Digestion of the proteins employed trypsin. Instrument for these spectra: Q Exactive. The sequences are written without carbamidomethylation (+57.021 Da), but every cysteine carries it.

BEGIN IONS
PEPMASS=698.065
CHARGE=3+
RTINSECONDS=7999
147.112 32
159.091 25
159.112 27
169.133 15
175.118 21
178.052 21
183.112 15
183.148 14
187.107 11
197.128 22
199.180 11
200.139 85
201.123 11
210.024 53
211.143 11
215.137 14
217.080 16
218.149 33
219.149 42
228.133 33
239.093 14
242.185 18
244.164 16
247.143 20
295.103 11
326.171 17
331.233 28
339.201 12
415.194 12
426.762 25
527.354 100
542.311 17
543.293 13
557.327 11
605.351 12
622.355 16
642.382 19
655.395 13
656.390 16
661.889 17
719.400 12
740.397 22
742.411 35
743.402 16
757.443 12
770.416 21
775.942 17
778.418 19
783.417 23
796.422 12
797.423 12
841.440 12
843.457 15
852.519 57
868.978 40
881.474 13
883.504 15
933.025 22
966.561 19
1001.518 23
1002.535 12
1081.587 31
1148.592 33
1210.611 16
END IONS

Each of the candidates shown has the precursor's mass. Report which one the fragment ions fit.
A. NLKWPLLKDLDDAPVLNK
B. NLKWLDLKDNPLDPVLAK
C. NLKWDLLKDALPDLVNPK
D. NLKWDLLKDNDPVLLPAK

NLKWLDLKDNPLDPVLAK, listed as B.

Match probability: 99%
Ions assigned: y1+ at 147.11, Imm-W at 159.09, internal-PV-CO at 169.13, internal-PL-CO at 183.15, internal-PV at 197.13, a2+ at 200.14, y2-NH3+ at 201.12, internal-PL at 211.14, y2+ at 218.15, b2+ at 228.13, internal-LK at 242.19, internal-PLD at 326.17, y3+ at 331.23, b3-NH3+ at 339.20, internal-WLD at 415.19, y8++ at 426.76, y5+ at 527.35, b4+ at 542.31, internal-KWLD at 543.29, y11++ at 605.35, y16+++ at 622.36, y6+ at 642.38, b5+ at 655.40, y12++ at 661.89, y13++ at 719.40, b6+ at 770.42, y14++ at 775.94, b13++ at 783.42, y8+ at 852.52, y15++ at 868.98, b15++ at 881.47, b7+ at 883.50, y16++ at 933.03, y9+ at 966.56, y10+ at 1081.59